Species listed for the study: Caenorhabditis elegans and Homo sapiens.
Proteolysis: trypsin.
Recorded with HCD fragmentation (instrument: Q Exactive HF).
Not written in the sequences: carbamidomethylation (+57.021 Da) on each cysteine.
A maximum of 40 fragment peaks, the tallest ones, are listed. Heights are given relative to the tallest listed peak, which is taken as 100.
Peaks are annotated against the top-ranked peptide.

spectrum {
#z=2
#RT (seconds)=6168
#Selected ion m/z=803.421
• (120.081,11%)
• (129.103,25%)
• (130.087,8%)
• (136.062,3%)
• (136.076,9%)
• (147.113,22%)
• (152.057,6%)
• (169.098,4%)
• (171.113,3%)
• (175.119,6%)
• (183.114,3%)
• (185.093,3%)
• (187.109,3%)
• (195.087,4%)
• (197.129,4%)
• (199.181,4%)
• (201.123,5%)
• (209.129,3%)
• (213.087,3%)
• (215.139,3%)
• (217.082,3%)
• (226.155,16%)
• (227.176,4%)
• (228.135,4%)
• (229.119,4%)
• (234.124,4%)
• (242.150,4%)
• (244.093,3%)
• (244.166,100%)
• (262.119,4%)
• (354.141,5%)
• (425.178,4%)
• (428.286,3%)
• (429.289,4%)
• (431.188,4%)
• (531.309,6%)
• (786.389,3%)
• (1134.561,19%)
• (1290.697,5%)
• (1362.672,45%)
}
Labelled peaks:
147.113 y1
244.166 y2
262.119 b2
531.309 b4
1134.561 b9
1362.672 b11
129.103 y1-H2O
130.087 y1-NH3
226.155 y2-H2O
234.124 a2
185.093 DP-CO internal
201.123 VE-CO internal
213.087 DP internal
229.119 VE internal
120.081 immonium F
136.076 immonium Y
Peptide matches: {"NFIRPYVEDIDPK": "fairly high, 90%"}
Modifications: none | Formula: C74H112N18O22 | Calculated mass: 1604.8199 Da | From protein: Innexin-12 (inx-12, O01634)